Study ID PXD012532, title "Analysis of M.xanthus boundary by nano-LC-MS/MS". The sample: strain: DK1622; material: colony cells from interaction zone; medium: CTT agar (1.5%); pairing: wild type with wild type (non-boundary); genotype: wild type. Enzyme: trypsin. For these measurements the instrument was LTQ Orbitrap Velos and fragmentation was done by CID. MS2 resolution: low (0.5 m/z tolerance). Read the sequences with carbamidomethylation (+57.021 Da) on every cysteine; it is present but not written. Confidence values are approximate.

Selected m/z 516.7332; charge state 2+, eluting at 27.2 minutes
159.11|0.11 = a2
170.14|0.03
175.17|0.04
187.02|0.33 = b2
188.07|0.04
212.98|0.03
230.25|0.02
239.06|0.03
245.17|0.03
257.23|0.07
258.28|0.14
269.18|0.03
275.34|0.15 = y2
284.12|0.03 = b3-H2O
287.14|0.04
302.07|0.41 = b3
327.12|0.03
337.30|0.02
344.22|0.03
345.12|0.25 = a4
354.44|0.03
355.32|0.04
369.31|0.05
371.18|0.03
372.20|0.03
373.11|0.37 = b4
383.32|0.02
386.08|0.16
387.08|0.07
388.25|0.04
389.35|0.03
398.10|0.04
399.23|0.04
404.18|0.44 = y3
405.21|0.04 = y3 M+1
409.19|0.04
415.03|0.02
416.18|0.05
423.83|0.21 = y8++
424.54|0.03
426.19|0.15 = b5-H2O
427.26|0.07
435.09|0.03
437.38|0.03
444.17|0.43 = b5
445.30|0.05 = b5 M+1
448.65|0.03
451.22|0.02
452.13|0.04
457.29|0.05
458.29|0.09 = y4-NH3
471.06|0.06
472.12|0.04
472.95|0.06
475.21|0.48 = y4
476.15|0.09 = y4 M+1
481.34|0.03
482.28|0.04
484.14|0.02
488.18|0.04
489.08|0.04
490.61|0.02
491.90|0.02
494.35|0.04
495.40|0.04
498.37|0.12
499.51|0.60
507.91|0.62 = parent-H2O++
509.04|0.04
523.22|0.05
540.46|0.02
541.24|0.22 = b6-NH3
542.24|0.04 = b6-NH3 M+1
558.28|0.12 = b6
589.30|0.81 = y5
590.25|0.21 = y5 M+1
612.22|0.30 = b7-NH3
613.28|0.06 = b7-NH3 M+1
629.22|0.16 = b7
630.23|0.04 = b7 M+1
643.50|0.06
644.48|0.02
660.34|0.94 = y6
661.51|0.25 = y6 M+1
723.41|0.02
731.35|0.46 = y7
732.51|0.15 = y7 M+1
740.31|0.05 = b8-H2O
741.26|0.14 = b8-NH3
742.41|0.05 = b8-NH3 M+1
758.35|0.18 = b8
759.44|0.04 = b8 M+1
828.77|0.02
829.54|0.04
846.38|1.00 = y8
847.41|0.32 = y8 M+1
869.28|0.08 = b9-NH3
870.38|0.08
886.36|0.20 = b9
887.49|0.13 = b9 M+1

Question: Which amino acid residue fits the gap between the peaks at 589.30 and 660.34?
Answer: The spacing comes out at 71.04. That corresponds to alanine (A), residue mass 71.04.

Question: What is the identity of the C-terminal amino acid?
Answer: It is lysine (K).

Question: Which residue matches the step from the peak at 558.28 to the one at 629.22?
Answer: A residue mass of 71.04, that of alanine (A), matches the observed gap of 70.94.

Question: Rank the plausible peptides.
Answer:
- GEDAANAEQK, probability 99%

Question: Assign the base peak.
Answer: Ion y8 is the peak at m/z 846.38: the last 8 residues (DAANAEQK), charge 1+.

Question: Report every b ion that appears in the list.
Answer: b2, b3, b4, b5, b6, b7, b8 and b9.